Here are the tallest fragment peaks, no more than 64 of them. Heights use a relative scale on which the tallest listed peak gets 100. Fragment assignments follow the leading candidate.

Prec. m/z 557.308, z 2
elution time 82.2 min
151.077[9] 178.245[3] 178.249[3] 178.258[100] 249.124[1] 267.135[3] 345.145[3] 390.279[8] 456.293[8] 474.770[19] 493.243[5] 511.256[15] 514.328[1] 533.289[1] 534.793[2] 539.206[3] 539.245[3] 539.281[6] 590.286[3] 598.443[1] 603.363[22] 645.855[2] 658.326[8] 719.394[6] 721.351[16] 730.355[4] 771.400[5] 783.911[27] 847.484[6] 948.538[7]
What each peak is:
267.135,y2+ +TF
511.256,y4+ +PF
658.326,y5+ +F
456.293,b4+
603.363,b5+ +F
847.484,b7+ +PF
948.538,b8+ +T
474.770,b8++
249.124,y2-H2O+
493.243,y4-H2O+
Proposed peptide: SRIVFPFTF [0.99]
Formula: C56H80N12O12
Monoisotopic mass: 1112.6019 Da
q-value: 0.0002

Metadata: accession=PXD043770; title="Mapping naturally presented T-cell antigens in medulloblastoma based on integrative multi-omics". The sample comes from Homo sapiens. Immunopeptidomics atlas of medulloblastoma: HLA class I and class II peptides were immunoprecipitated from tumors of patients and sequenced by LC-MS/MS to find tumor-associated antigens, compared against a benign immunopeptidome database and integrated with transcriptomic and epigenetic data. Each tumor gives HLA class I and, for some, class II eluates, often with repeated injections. Sample conditions: material: brain tumor tissue; clinical group: medulloblastoma; extract: HLA class I immunoprecipitation (W6/32). The peptides were analyzed without enzymatic digestion. Instrument: Orbitrap Fusion Lumos, CID.